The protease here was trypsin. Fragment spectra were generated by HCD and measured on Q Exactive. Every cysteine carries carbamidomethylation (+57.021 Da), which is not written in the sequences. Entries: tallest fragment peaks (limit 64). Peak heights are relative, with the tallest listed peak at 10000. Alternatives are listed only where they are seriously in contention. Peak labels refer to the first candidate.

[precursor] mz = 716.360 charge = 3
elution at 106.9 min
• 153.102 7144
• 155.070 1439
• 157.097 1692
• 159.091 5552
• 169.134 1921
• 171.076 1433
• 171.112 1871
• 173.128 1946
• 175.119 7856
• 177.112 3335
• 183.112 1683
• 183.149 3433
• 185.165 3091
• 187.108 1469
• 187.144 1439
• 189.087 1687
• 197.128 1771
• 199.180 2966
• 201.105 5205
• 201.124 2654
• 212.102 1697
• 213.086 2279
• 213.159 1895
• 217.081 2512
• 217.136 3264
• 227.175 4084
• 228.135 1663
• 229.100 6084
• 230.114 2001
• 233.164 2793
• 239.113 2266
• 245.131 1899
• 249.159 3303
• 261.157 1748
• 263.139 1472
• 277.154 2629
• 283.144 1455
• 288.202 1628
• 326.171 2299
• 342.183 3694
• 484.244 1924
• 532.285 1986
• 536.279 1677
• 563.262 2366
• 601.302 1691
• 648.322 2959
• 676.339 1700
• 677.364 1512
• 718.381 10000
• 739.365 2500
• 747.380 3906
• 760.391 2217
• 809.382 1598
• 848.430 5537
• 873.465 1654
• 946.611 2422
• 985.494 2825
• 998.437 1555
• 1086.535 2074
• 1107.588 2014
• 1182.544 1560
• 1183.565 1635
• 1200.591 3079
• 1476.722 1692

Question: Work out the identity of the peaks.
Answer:
- y(1) +R, 175.12
- y(4) +EQM, 563.26
- y(5) +L, 676.34
- y(6) +A, 747.38
- y(7) +T, 848.43
- y(8) +H, 985.49
- y(9) +T, 1086.54
- y(10) +N, 1200.59
- y(12) +YL, 1476.72
- b(2) +DT, 217.08
- y(8)-H2O++, 484.24
- y(10)-NH3, 1183.57
- y(11)-H2O++, 648.32
- a(2), 189.09
- int PML, 342.18

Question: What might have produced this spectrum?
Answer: DTPMLLYLNTHTALEQMR, probability 0.99

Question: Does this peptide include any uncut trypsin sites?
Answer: No, none.

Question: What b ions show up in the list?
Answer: b2.

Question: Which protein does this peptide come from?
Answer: Polyribonucleotide 5'-hydroxyl-kinase Clp1 (CLP1, Q92989), residues 87 to 104.